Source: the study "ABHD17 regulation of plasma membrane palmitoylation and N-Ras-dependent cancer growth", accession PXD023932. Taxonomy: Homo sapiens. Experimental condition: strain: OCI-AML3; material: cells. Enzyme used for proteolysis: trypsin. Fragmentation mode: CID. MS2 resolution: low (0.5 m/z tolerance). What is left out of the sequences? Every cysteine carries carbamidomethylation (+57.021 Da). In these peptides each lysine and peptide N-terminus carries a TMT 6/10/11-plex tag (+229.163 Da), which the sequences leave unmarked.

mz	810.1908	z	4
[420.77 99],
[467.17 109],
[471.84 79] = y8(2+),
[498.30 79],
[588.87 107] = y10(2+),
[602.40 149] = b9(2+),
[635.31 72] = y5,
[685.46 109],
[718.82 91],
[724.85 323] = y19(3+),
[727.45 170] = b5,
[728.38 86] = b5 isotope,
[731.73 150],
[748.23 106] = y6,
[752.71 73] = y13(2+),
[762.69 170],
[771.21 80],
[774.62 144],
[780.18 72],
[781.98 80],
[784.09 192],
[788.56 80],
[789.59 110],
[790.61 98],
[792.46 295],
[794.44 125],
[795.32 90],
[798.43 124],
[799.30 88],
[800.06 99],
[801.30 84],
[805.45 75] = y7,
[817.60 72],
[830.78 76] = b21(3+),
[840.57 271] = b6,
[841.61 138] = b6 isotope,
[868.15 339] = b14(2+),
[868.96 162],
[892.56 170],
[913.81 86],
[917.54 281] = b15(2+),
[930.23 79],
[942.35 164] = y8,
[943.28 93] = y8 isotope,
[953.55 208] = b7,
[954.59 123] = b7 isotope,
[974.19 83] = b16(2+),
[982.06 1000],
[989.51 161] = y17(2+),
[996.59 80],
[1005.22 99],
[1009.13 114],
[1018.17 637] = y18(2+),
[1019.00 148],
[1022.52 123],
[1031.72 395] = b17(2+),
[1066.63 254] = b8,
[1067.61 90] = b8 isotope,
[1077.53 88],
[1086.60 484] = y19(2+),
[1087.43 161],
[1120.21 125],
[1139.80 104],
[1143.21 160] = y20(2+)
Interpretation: ITSPVLIIHGTEDEVIDFSHGLALFER
Certainty: secure
Next best: -
Modified residues: only the fixed ones | Chemical formula: C145[13C]4H234N35[15N]O44 | Error: +1.8 ppm | Share of listed intensity explained: 50% | Source protein: Alpha/beta hydrolase domain-containing protein 17B (ABHD17B, Q5VST6) | Location: 223-249 | Order not shown by the fragments: I1-V5, T11-E14, F18-S19, A23-R27